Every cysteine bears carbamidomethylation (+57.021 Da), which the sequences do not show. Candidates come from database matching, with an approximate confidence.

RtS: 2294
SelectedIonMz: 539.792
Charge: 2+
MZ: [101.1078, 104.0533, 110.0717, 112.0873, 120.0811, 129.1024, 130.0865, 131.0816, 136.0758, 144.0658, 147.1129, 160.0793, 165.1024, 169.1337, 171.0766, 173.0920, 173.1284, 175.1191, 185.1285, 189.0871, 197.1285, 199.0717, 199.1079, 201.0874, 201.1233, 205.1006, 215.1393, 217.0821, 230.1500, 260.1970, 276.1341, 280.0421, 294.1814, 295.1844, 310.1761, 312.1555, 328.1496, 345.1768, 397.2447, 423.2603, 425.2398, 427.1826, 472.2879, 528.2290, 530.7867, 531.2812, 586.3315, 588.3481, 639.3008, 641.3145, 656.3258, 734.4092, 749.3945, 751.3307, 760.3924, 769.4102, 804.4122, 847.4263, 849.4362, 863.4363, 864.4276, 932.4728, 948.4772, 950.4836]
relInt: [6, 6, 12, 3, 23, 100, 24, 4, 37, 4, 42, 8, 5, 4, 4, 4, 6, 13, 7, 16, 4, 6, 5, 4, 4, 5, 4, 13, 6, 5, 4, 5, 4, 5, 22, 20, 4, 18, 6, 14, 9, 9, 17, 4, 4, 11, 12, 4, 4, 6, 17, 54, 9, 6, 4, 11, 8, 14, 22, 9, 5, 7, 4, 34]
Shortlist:
1) KTDPVDIYK: 99%
Modifications: none | Theoretical neutral mass: 1077.5706 Da | Intensity explained: 67% | Bonds covered: 6 of 8 | Protein: Ras GTPase-activating-like protein IQGAP1 (IQGAP1, P46940) | Position in protein: 1088-1096 | Observed mass: 1077.569 Da
Fragment annotation:
m/z 101.11: a1
m/z 129.10: y1-H2O
m/z 130.09: y1-NH3
m/z 136.08: Imm-Y
m/z 147.11: y1
m/z 169.13: internal PV-CO
m/z 189.09: internal TD-CO
m/z 197.13: internal PV
m/z 199.07: internal TD-H2O
m/z 217.08: internal TD
m/z 230.15: b2
m/z 310.18: y2
m/z 312.16: internal DPV
m/z 328.15: b3-NH3
m/z 345.18: b3
m/z 423.26: y3
m/z 425.24: internal PVDI
m/z 427.18: internal DPVD
m/z 530.79: p-H2O²⁺
m/z 531.28: p-NH3²⁺
m/z 639.30: b6-NH3
m/z 656.33: b6
m/z 734.41: y6
m/z 769.41: b7
m/z 849.44: y7
m/z 932.47: b8
m/z 950.48: y8

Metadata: Species of origin: Homo sapiens. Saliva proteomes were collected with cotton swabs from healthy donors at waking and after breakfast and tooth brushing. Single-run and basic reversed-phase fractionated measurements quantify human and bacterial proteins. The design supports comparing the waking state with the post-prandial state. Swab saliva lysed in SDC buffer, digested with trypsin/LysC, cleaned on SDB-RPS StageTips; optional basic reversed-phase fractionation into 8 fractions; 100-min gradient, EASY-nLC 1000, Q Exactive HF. The technique used to fragment the peptides was HCD.